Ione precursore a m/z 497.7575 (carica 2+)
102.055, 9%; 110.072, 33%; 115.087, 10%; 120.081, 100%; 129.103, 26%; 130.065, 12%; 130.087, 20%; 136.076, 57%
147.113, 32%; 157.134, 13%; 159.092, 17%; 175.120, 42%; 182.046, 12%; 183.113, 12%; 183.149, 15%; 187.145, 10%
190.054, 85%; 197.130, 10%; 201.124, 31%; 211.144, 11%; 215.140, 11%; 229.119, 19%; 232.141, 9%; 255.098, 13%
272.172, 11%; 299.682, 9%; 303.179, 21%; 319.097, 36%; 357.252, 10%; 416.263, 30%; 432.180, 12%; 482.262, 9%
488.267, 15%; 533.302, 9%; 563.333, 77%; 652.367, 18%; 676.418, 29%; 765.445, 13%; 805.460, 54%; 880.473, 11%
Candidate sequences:
* (+42.01)-M(+15.99)ELFLAGR, 99%
PTMs: acetylation on the N-terminus and oxidation on M1
Formula: C44H71N11O13S
Mass error: +5.1 ppm
Explained intensity: 53%
Bond coverage: 7 of 7
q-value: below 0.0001
Species: Homo sapiens
Peak annotations: 175.12 [y1]; 232.14 [y2]; 303.18 [y3]; 416.26 [y4]; 563.33 [y5]; 676.42 [y6]; 805.46 [y7]; 190.05 [b1]; 319.10 [b2]; 432.18 [b3]; 255.10 [b2-CH4SO]; 102.06 [imm E]; 120.08 [imm F]

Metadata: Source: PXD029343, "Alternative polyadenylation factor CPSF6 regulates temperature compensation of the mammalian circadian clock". Origin (species): Homo sapiens. The enzyme used for digestion was trypsin. The mass spectrometer used was Q Exactive HF, with HCD as the fragmentation method.